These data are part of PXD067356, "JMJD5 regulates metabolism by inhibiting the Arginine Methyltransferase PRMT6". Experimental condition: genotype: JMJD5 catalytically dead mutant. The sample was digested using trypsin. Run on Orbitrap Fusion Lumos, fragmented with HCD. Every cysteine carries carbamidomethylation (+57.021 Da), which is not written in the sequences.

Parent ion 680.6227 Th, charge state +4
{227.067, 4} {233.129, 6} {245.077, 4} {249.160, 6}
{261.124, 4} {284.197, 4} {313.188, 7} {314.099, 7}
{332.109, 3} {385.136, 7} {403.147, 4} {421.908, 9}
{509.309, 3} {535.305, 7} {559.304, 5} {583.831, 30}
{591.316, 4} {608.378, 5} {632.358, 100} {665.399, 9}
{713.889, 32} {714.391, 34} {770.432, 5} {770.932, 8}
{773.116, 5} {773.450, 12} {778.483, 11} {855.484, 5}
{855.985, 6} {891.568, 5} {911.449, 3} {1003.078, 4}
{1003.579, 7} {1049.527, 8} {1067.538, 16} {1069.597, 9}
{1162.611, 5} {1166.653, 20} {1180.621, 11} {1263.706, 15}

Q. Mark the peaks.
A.
mz,ion
1069.597,y9
535.305,y9 2+
1166.653,y10
583.831,y10 2+
1263.706,y11
632.358,y11 2+
421.908,y11 3+
713.889,y12 2+
770.432,y13 2+
855.484,y15 2+
1003.078,y18 2+
773.116,y21 3+
245.077,b2
332.109,b3
403.147,b4
911.449,b9
1067.538,b11
1180.621,b12
227.067,b2-H2O
314.099,b3-H2O
385.136,b4-H2O
1049.527,b11-H2O
1162.611,b12-H2O
233.129,YP-CO internal
261.124,YP internal
284.197,GII internal
313.188,PSK internal
509.309,PSKPV internal
608.378,PSKPVV internal
714.391,y12 2+ iso1
770.932,y13 2+ iso1
773.450,y21 3+ iso1
855.985,y15 2+ iso1
1003.579,y18 2+ iso1

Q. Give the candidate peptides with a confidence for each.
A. EDSAPSKPVVGIIYPPPEVRNIVDK
Reliability: secure, 99%
Also possible: n/a

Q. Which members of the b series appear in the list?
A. b2, b3, b4, b9, b11 and b12.

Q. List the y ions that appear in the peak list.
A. y9, y10, y11, y12, y13, y15, y18 and y21.